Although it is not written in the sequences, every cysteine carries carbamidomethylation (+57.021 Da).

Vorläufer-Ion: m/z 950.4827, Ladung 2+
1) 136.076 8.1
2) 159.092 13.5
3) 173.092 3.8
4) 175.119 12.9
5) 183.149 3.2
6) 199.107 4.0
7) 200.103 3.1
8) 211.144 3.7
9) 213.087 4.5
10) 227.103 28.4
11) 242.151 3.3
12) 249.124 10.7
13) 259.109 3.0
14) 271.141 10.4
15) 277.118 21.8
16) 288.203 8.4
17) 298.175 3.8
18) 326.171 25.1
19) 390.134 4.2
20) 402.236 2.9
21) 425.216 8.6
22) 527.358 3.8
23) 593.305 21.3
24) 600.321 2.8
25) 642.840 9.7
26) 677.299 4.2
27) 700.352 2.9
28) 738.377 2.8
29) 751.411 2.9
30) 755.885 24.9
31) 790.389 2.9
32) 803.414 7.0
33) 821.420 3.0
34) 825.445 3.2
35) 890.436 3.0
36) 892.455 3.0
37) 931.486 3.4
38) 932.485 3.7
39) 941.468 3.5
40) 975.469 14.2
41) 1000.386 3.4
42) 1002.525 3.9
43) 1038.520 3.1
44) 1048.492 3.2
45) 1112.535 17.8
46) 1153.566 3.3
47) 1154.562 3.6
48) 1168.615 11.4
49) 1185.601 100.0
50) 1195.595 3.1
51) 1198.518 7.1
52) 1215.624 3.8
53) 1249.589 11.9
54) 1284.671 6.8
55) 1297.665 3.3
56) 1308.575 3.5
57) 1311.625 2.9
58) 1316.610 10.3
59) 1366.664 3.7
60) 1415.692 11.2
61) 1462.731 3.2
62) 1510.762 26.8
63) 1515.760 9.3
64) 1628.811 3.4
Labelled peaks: {"136.08": "immonium Y", "175.12": "y1", "183.15": "internal LP-CO", "199.11": "internal PE-CO", "211.14": "internal LP", "227.10": "internal PE", "242.15": "internal QL", "249.12": "a2", "259.11": "b2-H2O", "277.12": "b2", "326.17": "internal PEV", "425.22": "y3", "593.31": "y10++", "642.84": "y11++", "677.30": "y5", "738.38": "b13++", "755.89": "y13++", "790.39": "y6", "803.41": "y14-H2O++", "975.47": "y8", "1185.60": "y10", "1284.67": "y11", "1510.76": "y13"}
Assignment: EFLPEVPLGQLHDSYR
Confidence in the match: high, 99%
PTMs: none
Elemental formula: C87H130N22O26
Precursor mass error: -1.0 ppm
Share of listed intensity explained: 62%
Bonds covered: 9 of 15
From protein: Bridge-like lipid transfer protein family member 2 (BLTP2, Q14667)
Location: 1233-1248
Species: Homo sapiens
Neutral mass: 1898.951 Da
Order taken from the database: E1-F2, P4-E5, P7-L8, G9-Q10, H12-D13, S14-Y15

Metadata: Sample origin: Homo sapiens. Sample details: run type: fraction series; strain: Hep3B; material: cells; health: hepatocellular carcinoma; method: Q Exactive, data-dependent LC-MS/MS; fraction: fraction 8. Fragmented using HCD.